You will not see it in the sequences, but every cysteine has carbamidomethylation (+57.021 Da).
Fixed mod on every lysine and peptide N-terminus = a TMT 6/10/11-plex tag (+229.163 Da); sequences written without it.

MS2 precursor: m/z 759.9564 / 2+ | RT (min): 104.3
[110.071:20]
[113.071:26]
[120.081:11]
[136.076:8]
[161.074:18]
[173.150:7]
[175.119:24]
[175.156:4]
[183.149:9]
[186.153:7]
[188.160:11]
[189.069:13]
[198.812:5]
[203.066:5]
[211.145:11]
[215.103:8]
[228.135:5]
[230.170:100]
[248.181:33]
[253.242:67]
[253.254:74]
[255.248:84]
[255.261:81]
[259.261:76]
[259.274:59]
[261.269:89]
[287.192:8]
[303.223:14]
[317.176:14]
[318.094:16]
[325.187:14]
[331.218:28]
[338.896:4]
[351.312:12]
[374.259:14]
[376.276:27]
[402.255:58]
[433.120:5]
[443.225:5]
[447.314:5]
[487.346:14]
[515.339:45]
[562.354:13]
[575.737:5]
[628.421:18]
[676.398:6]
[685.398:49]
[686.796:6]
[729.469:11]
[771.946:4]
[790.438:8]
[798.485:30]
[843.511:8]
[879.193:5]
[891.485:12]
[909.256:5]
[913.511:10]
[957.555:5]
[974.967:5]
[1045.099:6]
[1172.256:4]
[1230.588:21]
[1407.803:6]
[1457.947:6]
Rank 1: TAIITNNWK 0.99
PTMs: only the fixed ones; Error: +0.7 ppm; Backbone bonds with an ion: 8 of 8; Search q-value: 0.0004; Taxon: Mytilus galloprovincialis; Measured neutral mass: 1517.898 Da
Peak assignments: 230.170 intact tag; 303.223 a1; 331.218 b1; 374.259 a2; 376.276 y1; 402.255 b2; 443.225 internal ITNN; 487.346 a3; 515.339 b3; 562.354 y2; 628.421 b4; 676.398 y3; 729.469 b5; 790.438 y4; 843.511 b6; 891.485 y5; 957.555 b7

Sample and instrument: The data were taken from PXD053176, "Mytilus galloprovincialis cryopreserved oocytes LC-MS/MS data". Sample species: Mytilus galloprovincialis. Sample conditions: material: oocytes; multiplexed conditions: seawater control, DMSO 1.5 M, ethylene glycol 1.5 M, each cryoprotectant with flash freezing or monitored slow freezing; fraction: 8. Proteolysis was carried out with trypsin. The mass spectrometer used for acquisition was LTQ Orbitrap Elite.